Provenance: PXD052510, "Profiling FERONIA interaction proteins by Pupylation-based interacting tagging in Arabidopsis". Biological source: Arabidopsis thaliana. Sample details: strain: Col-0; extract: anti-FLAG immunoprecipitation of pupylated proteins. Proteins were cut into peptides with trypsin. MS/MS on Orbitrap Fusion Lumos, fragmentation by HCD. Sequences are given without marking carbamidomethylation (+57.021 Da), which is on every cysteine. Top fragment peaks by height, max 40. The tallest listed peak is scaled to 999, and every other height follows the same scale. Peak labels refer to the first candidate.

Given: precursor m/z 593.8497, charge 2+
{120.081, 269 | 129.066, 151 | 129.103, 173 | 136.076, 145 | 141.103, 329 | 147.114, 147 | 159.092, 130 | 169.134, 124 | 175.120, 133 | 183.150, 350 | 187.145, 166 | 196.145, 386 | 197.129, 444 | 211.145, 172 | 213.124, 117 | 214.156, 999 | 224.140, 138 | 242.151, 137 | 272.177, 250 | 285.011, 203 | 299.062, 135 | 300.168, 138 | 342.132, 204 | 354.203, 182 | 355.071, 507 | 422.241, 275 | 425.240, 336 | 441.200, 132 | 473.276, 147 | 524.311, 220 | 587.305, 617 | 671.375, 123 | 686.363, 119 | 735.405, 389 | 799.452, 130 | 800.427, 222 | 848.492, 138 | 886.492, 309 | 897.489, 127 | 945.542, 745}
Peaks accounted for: 147.114 (y1+), 422.241 (y3+), 735.405 (y6+), 848.492 (y7+), 945.542 (y8+), 473.276 (y8++), 242.151 (b2+), 129.103 (y1-H2O+), 224.140 (b2-H2O+), 214.156 (a2+), 354.203 (PIE[+14.0157] internal), 425.240 (PIE[+14.0157]A internal), 524.311 (PIE[+14.0157]AV internal), 671.375 (PIE[+14.0157]AVF internal), 120.081 (imm F)
Proposed sequence: QIPIE[+14.0157]AVFQK
Probability: 85%
Modifications: methylation on E5
Calculated mass: 1185.6758 Da
Error: +7.7 ppm
Backbone bonds with an ion: 5 of 9
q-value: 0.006
Order not shown by the fragments: Q1-I2, E5-V7, F8-Q9